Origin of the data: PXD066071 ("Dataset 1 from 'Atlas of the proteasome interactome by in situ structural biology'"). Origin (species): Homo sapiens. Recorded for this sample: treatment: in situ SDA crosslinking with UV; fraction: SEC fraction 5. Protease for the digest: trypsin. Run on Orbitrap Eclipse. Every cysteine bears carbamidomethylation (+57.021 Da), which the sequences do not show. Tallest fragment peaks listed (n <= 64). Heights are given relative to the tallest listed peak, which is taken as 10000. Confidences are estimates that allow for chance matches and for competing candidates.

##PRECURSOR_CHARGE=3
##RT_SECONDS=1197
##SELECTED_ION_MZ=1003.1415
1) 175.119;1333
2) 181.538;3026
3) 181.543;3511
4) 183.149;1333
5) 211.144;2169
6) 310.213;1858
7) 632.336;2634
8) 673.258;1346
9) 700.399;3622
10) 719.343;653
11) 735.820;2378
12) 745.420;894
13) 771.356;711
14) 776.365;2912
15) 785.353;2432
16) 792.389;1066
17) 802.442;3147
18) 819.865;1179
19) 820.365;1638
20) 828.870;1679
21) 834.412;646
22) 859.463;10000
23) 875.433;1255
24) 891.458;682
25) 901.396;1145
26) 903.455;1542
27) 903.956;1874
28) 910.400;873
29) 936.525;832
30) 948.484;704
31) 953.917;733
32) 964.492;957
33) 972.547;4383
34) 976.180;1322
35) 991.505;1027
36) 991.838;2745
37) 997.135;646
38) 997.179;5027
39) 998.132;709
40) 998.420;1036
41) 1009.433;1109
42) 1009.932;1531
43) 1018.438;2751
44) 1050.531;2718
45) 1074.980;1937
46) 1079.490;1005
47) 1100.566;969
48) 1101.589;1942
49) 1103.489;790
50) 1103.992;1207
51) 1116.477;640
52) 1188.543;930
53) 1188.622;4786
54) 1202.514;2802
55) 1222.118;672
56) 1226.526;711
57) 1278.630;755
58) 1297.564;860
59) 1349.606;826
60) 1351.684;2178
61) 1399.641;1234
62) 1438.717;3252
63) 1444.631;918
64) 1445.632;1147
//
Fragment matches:
* 175.119 = y1 +R
* 632.336 = y5
* 745.420 = y6 +L
* 802.442 = y7 +G
* 859.463 = y8 +G
* 972.547 = y9 +I
* 1101.589 = y10 +E
* 1188.622 = y11 +S
* 1351.684 = y12 +Y
* 1438.717 = y13 +S
* 903.455 = y17^2+
* 1349.606 = y24^2+
* 211.144 = b2 +PL
* 310.213 = b3 +V
* 1202.514 = b10
* 735.820 = b13^2+ +PGN
* 785.353 = b14^2+ +V
* 828.870 = b15^2+ +S
* 910.400 = b16^2+ +Y
* 953.917 = b17^2+ +S
* 1018.438 = b18^2+ +E
* 1074.980 = b19^2+ +I
* 1103.489 = b20^2+ +G
* 1188.543 = b22^2+ +GL
* 819.865 = b15-H2O^2+
* 901.396 = b16-H2O^2+
* 1009.433 = b18-H2O^2+
* 1009.932 = b18-NH3^2+
* 183.149 = a2
* 997.135 = p-H2O^3+
* 820.365 = b15-H2O^2+ M+1
* 903.956 = y17^2+ M+1
* 1103.992 = b20^2+ M+1
Candidates, best first:
  PLVYNM(+15.99)SHEDPGNVSYSEIGGLSEQIR (0.99)
Mods: oxidation on M6
Theoretical neutral mass: 3006.4029 Da
Measured neutral mass: 3006.403 Da
Cleavage: one end was not made by the enzyme